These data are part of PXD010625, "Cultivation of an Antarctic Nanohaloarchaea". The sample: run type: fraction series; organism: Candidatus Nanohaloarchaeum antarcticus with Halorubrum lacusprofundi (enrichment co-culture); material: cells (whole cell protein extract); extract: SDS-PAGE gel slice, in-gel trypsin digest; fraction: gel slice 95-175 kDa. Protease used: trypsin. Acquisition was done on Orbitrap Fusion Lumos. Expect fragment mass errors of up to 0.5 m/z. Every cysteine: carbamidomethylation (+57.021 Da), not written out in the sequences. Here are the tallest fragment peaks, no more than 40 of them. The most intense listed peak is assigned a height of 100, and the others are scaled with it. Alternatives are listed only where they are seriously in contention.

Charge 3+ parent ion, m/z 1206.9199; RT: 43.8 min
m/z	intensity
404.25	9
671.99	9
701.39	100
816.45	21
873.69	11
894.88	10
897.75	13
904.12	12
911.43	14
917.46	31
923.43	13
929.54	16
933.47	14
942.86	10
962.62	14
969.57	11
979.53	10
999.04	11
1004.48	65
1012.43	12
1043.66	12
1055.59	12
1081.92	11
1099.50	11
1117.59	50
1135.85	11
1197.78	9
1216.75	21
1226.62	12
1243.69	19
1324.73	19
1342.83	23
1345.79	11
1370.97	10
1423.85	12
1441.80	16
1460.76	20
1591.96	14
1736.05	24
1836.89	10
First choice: GGGTSLAGQTVNEAVVLDLTGSMDEVLSTDPEAGTAR
Confidence: 90%
Modifications: none
Formula: C149H248N42O60S
Precursor mass error: +0.3 ppm
Peaks accounted for: 404.25 -> y4, 671.99 -> b15 2+, 701.39 -> y7, 816.45 -> y8, 911.43 -> b11-H2O, 917.46 -> y9, 929.54 -> b11, 933.47 -> b20-H2O 2+, 942.86 -> b20 2+, 1004.48 -> y10, 1043.66 -> b12, 1117.59 -> y11, 1216.75 -> y12, 1226.62 -> b14-NH3, 1243.69 -> b14, 1324.73 -> b15-H2O, 1342.83 -> b28-H2O 2+ or b15, 1345.79 -> y13 or y26 2+, 1423.85 -> b16-H2O, 1441.80 -> b16, 1460.76 -> y14, 1591.96 -> y15, 1736.05 -> y17, 1836.89 -> y18